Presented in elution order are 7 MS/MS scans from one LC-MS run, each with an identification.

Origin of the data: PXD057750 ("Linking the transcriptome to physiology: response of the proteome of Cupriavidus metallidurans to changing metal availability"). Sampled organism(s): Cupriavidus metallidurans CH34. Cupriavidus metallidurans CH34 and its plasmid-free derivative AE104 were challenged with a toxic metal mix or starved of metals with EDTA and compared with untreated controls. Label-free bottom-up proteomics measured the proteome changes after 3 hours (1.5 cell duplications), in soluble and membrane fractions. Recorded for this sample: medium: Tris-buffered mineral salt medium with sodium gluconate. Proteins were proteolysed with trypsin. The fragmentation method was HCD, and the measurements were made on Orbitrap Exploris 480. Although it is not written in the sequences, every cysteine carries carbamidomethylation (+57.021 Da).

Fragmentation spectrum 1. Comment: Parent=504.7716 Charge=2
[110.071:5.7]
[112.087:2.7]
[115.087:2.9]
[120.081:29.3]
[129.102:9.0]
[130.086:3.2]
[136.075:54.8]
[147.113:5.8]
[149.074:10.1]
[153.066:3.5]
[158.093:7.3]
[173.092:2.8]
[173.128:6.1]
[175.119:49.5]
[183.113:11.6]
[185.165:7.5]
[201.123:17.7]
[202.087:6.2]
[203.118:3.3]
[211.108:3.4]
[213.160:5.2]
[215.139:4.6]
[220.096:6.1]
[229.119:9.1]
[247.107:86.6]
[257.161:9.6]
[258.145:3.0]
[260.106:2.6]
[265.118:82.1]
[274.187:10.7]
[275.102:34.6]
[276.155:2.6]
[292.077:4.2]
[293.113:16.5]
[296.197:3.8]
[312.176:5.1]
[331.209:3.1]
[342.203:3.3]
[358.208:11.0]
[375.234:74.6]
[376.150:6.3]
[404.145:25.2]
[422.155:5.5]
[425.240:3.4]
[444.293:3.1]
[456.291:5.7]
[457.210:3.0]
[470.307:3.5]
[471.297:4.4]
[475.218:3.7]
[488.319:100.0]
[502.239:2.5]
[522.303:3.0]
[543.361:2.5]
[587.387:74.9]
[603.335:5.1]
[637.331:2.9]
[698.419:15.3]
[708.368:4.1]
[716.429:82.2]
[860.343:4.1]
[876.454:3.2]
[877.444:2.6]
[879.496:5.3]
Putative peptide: EYEVITVR - secure, 99%
Calculated monoisotopic mass: 1007.5288 Da
Stretches of unproven order: none
Peak identities:
| m/z | ion |
|---|---|
| 175.119 | y1 +R |
| 274.187 | y2 +V |
| 375.234 | y3 +T |
| 488.319 | y4 +I |
| 587.387 | y5 +V |
| 716.429 | y6 +E |
| 879.496 | y7 +Y |
| 293.113 | b2 +EY |
| 422.155 | b3 +E |
| 158.093 | y1-NH3 |
| 257.161 | y2-NH3 |
| 358.208 | y3-NH3 |
| 470.307 | y4-H2O |
| 471.297 | y4-NH3 |
| 698.419 | y6-H2O |
| 275.102 | b2-H2O |
| 404.145 | b3-H2O |
| 265.118 | a2 |
| 173.128 | TV-CO internal |
| 183.113 | TV-H2O internal |
| 185.165 | VI-CO internal |
| 201.123 | TV internal |
| 211.108 | EV-H2O internal |
| 213.160 | VI internal |
| 215.139 | IT internal |
| 229.119 | EV internal |
| 342.203 | EVI internal |
| 112.087 | immonium R-NH3 |
| 136.075 | immonium Y |

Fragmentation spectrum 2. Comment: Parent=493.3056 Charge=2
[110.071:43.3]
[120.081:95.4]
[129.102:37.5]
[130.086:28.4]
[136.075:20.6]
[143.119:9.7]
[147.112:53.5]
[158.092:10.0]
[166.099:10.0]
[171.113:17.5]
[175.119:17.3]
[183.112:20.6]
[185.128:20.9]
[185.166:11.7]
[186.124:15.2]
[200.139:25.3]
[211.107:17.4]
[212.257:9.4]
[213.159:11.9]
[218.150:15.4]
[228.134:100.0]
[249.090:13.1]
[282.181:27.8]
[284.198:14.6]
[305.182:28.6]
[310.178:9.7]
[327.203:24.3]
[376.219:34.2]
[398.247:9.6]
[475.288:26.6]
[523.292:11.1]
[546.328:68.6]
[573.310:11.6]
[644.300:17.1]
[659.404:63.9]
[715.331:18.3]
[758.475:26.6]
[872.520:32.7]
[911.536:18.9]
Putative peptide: INVLAVASAK - secure, 99%
Calculated monoisotopic mass: 984.5968 Da
Stretches of unproven order: none
Peak identities:
| m/z | ion |
|---|---|
| 147.112 | y1 +K |
| 218.150 | y2 +A |
| 305.182 | y3 +S |
| 376.219 | y4 +A |
| 475.288 | y5 +V |
| 546.328 | y6 +A |
| 659.404 | y7 +L |
| 758.475 | y8 +V |
| 872.520 | y9 +N |
| 228.134 | b2 +IN |
| 327.203 | b3 +V |
| 129.102 | y1-H2O |
| 130.086 | y1-NH3 |
| 211.107 | b2-NH3 |
| 310.178 | b3-NH3 |
| 200.139 | a2 |
| 143.119 | AV-CO internal |
| 171.113 | AV internal |
| 185.128 | LA internal |
| 185.166 | VL-CO internal |
| 213.159 | VL internal |
| 284.198 | VLA internal |

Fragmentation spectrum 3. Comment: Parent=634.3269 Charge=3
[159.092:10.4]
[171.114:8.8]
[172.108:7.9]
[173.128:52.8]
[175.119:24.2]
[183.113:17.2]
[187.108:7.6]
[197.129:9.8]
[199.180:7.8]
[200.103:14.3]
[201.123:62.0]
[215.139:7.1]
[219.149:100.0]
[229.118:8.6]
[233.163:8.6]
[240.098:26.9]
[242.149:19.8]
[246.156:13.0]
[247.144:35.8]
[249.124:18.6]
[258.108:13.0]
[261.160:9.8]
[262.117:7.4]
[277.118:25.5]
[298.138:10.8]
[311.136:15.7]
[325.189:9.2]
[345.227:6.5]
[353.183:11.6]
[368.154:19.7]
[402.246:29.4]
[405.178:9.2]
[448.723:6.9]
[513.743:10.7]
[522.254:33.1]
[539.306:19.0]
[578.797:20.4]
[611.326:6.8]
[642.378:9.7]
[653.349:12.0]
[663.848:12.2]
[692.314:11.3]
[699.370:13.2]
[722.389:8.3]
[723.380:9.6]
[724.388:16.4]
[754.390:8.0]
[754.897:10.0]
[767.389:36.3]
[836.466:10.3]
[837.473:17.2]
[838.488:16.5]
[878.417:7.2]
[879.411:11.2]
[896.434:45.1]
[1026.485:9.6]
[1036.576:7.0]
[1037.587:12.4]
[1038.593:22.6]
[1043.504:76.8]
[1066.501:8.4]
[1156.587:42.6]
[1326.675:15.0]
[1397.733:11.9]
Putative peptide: VFEQAGLLFENNHGVAR - secure, 99%
Calculated monoisotopic mass: 1899.9591 Da
Stretches of unproven order: V1-F2, E3-Q4, G6-L7
Peak identities:
| m/z | ion |
|---|---|
| 175.119 | y1 +R |
| 246.156 | y2 +A |
| 345.227 | y3 +V |
| 402.246 | y4 +G |
| 539.306 | y5 +H |
| 653.349 | y6 +N |
| 767.389 | y7 +N |
| 896.434 | y8 +E |
| 448.723 | y8++ |
| 1043.504 | y9 +F |
| 522.254 | y9++ |
| 1156.587 | y10 +L |
| 578.797 | y10++ |
| 1326.675 | y12 +GL |
| 663.848 | y12++ |
| 1397.733 | y13 +A |
| 699.370 | y13++ |
| 247.144 | b2 +VF |
| 878.417 | y8-H2O |
| 879.411 | y8-NH3 |
| 1026.485 | y9-NH3 |
| 513.743 | y9-NH3++ |
| 754.390 | y14-H2O++ |
| 219.149 | a2 |
| 171.114 | GL internal |
| 172.108 | QA-CO internal |
| 200.103 | QA internal |
| 233.163 | LF-CO internal |
| 240.098 | EQ-H2O internal |
| 242.149 | AGL internal |
| 249.124 | FE-CO internal |
| 258.108 | EQ internal |
| 261.160 | LF internal |
| 277.118 | FE internal |
| 405.178 | FEQ internal |
| 754.897 | y14-H2O++ iso1 |

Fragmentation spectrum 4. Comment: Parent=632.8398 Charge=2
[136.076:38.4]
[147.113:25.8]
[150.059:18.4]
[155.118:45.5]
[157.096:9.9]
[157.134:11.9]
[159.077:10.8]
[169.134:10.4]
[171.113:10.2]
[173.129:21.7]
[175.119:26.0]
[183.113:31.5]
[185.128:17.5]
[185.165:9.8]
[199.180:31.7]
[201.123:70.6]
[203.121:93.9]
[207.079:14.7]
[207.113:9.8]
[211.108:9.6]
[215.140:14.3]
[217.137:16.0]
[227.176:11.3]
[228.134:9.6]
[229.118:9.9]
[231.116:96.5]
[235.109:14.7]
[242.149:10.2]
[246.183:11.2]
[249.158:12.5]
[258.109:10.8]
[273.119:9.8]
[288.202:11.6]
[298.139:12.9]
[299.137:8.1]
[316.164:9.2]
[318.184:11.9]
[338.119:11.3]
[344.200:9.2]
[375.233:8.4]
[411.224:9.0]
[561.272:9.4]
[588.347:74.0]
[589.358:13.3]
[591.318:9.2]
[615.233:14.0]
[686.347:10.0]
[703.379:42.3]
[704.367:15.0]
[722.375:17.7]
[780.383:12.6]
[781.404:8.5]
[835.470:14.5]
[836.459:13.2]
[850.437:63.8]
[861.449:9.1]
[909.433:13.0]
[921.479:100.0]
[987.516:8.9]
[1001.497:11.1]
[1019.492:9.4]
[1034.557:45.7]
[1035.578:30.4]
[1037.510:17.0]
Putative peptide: VMIAFDGGVVTR - secure, 99%
Calculated monoisotopic mass: 1263.6645 Da
Stretches of unproven order: V1-M2, G7-V9, V10-T11
Peak identities:
| m/z | ion |
|---|---|
| 175.119 | y1 +R |
| 375.233 | y3 +VT |
| 588.347 | y6 +GGV |
| 703.379 | y7 +D |
| 850.437 | y8 +F |
| 921.479 | y9 +A |
| 1034.557 | y10 +I |
| 231.116 | b2 +VM |
| 344.200 | b3 +I |
| 686.347 | y7-NH3 |
| 203.121 | a2 |
| 157.096 | GV internal |
| 157.134 | IA-CO internal |
| 173.129 | VT-CO internal |
| 183.113 | VT-H2O internal |
| 185.128 | IA internal |
| 201.123 | VT internal |

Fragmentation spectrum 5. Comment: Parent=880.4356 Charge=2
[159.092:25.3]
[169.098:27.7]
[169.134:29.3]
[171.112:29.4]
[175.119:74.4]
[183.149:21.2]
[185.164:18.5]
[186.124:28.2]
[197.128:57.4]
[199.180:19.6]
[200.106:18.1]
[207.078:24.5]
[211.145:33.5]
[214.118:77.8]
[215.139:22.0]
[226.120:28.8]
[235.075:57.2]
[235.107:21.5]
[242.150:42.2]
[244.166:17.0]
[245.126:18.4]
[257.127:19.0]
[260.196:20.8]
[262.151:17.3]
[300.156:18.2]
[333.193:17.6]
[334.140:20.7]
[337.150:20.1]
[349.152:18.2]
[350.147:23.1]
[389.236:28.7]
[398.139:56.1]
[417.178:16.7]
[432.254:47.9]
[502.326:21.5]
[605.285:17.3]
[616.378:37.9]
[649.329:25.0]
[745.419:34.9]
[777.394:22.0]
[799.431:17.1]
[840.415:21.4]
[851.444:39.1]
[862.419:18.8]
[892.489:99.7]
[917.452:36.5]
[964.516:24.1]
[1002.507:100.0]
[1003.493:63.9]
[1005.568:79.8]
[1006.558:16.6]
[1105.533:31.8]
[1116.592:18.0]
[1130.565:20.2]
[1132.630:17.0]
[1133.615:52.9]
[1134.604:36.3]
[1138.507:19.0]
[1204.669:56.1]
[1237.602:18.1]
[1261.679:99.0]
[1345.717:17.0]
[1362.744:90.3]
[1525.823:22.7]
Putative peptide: GGVFSNSM[Oxidation]LDAYIELK - probable, 90%
Calculated monoisotopic mass: 1758.8498 Da
Stretches of unproven order: G1-V3, F4-M8, D10-Y12, L15-K16
Peak identities:
| m/z | ion |
|---|---|
| 260.196 | y2 +LK |
| 389.236 | y3 +E |
| 502.326 | y4 +I |
| 851.444 | y7 +DAY |
| 964.516 | y8 +L |
| 214.118 | b3 +GGV |
| 1134.604 | y10-CH4SO |
| 186.124 | a3 |

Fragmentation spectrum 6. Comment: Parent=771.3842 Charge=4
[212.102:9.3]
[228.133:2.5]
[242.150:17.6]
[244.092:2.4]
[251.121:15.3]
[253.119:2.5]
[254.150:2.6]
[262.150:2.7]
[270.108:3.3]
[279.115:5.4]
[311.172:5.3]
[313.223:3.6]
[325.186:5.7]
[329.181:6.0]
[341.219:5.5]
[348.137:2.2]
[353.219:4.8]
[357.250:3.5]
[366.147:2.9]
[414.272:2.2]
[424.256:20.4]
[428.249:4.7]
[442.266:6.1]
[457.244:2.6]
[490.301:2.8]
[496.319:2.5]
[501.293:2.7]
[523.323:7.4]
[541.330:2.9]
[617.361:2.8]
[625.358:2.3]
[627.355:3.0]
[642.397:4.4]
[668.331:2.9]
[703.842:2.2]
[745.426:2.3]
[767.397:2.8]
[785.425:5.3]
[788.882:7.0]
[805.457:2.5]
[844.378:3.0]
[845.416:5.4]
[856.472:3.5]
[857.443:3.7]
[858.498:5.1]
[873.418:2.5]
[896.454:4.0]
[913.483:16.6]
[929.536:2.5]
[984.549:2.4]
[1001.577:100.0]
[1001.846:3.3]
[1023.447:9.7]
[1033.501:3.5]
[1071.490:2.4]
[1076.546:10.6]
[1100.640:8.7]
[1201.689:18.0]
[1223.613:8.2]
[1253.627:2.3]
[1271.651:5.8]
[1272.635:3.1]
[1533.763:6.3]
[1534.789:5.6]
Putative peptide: FMSLQVISEDHYVPNVFYGAGTHTLTR - probable, 90%
Calculated monoisotopic mass: 3081.5018 Da
Stretches of unproven order: F1-M2, L4-V13, P14-V16, G19-A20, G21-T22, T24-R27
Peak identities:
| m/z | ion |
|---|---|
| 490.301 | y4 |
| 627.355 | y5 +H |
| 785.425 | y7 +GT |
| 913.483 | y9 +GA |
| 457.244 | y9++ |
| 1076.546 | y10 +Y |
| 1223.613 | y11 +F |
| 767.397 | y14++ +PNV |
| 279.115 | b2 +FM |
| 366.147 | b3 +S |
| 896.454 | y9-NH3 |
| 348.137 | b3-H2O |
| 251.121 | a2 |
| 311.172 | VPN internal |
| 329.181 | SLQ internal |
| 428.249 | SLQV internal |
Probable second peptide in the scan: GLAVTVPVYPGLLSR (2+, m/z 771.45): b3 242.150, y2 262.150, b4 341.219, b5 442.266, b6 541.330, y7 805.457, y9 1001.577, y10 1100.640, y11 1201.689

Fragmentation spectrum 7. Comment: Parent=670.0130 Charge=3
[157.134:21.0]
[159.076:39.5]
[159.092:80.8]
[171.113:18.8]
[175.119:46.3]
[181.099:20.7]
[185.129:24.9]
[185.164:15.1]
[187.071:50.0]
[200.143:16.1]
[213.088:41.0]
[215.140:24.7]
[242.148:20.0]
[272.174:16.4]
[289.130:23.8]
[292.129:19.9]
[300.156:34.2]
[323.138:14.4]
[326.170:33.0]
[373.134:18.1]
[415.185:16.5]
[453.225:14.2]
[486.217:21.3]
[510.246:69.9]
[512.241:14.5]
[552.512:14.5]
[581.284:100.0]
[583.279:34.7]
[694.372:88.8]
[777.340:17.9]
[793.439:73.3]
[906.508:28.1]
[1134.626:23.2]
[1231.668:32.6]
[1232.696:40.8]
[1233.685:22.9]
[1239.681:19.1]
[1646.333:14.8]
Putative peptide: DAIDAYQPDLIVLAGFMR - secure, 99%
Calculated monoisotopic mass: 2007.0135 Da
Stretches of unproven order: D1-A2, Y6-Q7, D9-L10, F16-M17
Peak identities:
| m/z | ion |
|---|---|
| 175.119 | y1 +R |
| 453.225 | y3 +FM |
| 510.246 | y4 +G |
| 581.284 | y5 +A |
| 694.372 | y6 +L |
| 793.439 | y7 +V |
| 906.508 | y8 +I |
| 1134.626 | y10 +DL |
| 1231.668 | y11 +P |
| 187.071 | b2 +DA |
| 300.156 | b3 +I |
| 415.185 | b4 +D |
| 486.217 | b5 +A |
| 777.340 | b7 +YQ |
| 289.130 | y2-NH3 |
| 159.076 | a2 |
| 157.134 | AI-CO internal |
| 185.129 | AI internal |
| 213.088 | PD internal |
| 242.148 | LAG internal |
| 292.129 | YQ internal |
| 326.170 | PDL internal |